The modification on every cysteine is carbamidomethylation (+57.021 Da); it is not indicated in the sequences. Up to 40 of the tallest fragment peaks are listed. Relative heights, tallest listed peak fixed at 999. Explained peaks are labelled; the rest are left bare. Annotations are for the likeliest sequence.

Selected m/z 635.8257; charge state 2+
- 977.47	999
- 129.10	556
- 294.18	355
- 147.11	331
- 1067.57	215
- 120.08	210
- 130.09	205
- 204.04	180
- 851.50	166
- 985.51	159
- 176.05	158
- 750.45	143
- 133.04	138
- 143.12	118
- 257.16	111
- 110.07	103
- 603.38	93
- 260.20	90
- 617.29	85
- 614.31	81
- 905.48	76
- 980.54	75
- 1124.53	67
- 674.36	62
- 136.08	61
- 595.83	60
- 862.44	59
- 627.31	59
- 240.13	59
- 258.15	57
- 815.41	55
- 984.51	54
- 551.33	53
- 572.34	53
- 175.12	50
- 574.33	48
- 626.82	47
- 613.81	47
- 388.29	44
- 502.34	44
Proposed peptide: unidentified

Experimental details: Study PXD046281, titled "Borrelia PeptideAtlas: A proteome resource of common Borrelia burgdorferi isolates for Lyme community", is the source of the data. Source organism: Borreliella burgdorferi. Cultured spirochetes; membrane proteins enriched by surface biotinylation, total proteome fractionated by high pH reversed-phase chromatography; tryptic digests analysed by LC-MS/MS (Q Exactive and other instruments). Recorded for this sample: run type: fraction series; strain: B31-5A4; extract: total proteome, high pH reversed-phase fractionation; fraction: fraction 14.